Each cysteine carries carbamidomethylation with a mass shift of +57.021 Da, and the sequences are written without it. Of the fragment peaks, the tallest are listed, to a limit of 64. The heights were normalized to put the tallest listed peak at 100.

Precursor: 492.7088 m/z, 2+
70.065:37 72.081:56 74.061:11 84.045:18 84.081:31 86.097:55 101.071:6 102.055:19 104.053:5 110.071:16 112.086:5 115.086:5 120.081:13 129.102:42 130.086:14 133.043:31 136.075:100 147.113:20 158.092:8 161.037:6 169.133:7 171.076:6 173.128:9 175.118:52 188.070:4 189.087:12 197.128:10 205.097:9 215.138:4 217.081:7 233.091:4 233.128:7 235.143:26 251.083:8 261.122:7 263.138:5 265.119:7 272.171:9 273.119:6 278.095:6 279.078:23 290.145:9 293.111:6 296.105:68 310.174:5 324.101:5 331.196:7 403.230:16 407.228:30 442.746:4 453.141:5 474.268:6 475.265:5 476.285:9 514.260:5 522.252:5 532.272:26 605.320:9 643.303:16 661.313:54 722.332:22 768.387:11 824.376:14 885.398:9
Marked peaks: y1 (175.118), y2 (290.145), y3 (403.230), y4 (532.272), y5 (661.313), y6 (824.376), b2 (324.101), b3 (453.141), y1-NH3 (158.092), y2-NH3 (273.119), y4-H2O (514.260), y5-H2O (643.303), a1 (133.043), a2 (296.105), internal YE-CO (265.119), internal YE (293.111), immonium E-H2O (84.045), immonium L/I (86.097), immonium E (102.055), immonium R-NH3 (112.086), immonium Y (136.075)
ID: CYEELDR
Confidence: 99%
Calculated mass: 983.4018 Da; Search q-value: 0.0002; Measured neutral mass: 983.403 Da; Residues whose order the peaks leave open: none

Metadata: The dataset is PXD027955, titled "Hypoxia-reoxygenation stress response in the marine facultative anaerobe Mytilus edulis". The sample material stems from Mytilus edulis. Recorded for this sample: material: digestive gland mitochondria; extract: phosphoprotein enrichment; treatment: normoxic control. Peptides were produced with trypsin as the protease. Note that the instrument was Q Exactive.